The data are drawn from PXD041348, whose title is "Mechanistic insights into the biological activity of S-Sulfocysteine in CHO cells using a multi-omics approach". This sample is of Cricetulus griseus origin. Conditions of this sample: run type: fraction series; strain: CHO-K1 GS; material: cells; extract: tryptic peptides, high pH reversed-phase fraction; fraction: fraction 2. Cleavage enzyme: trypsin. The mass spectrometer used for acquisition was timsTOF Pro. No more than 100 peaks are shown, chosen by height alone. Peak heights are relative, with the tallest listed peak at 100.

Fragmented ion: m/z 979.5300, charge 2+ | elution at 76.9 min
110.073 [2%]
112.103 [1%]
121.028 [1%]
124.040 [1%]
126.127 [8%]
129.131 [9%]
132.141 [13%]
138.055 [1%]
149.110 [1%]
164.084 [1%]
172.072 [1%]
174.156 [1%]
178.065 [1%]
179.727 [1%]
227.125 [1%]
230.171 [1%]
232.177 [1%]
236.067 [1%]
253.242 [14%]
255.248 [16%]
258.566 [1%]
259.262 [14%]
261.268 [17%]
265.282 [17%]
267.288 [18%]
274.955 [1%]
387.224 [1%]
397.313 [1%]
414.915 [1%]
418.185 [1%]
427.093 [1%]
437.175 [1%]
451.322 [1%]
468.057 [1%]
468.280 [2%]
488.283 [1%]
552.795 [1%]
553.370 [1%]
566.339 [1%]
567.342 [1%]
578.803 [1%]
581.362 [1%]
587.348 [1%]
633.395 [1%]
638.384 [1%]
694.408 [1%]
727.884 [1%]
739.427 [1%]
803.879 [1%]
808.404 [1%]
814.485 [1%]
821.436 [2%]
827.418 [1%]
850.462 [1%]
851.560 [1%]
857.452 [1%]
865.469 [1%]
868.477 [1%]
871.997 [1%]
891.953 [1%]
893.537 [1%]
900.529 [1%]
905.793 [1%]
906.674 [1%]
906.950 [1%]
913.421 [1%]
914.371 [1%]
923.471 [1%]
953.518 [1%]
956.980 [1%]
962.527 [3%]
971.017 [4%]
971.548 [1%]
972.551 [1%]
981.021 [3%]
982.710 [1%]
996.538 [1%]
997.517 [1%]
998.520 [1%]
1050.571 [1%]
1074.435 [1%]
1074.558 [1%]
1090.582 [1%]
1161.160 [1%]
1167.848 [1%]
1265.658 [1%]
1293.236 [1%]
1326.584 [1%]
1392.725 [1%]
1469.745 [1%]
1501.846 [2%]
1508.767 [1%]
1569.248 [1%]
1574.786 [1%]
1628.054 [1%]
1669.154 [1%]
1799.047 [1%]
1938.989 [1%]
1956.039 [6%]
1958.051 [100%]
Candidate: [+304.2071]-YLGETQPNGQDK[+304.2071]
Certainty: 90%
Competing matches: none
Formula: C73[13C]14H138N18[15N]4O28
Theoretical neutral mass: 1957.0402 Da
Error: +2.7 ppm
Intensity explained: 51%
Cleavages seen: 9 of 11
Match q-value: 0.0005
Measured neutral mass: 1957.045 Da
Order not fixed by the main ion series: E4-T5, N8-G9
Assigned peaks:
tag reporter: 126.127
tag reporter: 129.131
tag reporter: 132.141
y1: 451.322
b1: 468.280
a2: 553.370
b2: 581.362
b3: 638.384
y3: 694.408
b5-H2O: 850.462
y5: 865.469
b5: 868.477
y6: 962.527
precursor-NH3(2+): 971.017
b6: 996.538
y7: 1090.582
b10: 1392.725
precursor: 1958.051